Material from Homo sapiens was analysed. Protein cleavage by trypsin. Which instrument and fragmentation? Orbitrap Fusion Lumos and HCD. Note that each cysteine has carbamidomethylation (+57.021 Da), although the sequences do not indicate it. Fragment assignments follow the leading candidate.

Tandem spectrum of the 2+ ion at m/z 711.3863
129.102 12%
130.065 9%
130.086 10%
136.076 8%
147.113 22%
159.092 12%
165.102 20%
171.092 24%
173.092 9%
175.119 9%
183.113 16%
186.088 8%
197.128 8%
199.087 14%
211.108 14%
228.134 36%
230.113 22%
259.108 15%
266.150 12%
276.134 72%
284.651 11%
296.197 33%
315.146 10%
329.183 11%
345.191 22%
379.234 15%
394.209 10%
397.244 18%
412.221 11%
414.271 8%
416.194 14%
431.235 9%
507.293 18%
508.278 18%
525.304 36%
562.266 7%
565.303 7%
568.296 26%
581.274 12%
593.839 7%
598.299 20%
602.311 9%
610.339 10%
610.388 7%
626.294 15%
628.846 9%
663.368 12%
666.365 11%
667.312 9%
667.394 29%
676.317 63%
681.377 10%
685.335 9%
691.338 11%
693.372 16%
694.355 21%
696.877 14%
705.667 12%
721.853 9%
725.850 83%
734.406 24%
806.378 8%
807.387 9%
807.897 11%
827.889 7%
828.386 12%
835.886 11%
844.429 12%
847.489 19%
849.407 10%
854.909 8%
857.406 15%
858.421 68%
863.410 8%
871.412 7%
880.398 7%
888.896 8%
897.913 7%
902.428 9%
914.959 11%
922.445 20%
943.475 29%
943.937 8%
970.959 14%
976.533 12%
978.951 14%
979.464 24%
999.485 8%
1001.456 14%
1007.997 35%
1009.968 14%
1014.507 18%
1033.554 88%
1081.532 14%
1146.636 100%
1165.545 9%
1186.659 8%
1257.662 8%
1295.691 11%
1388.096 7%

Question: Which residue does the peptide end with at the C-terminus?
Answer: K = lysine.

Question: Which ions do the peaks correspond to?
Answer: 1146.636 y11+; 1033.554 y10+; 276.134 b2+; 734.406 y7+; 147.113 y1+; 847.489 y8+; 508.278 y10-H2O++; 259.108 b2-NH3+; 976.533 y9+; 663.368 y6+; 129.102 y1-H2O+; 329.183 int(NTL); 130.086 y1-NH3+; 628.846 y12-H2O++; 565.303 y11-NH3++

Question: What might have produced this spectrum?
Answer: {"FQIGELANTLTSK": "99%"}
Likely also present: ERPQDRPEDLDVPPALADFIHQQR, 4+, precursor 711.36. Ions: 175.119 y1+; 431.235 y3+; 568.296 y4+; 626.294 b5+; 681.377 y5+; 943.475 y7+; 1014.507 y8+; 1295.691 y11+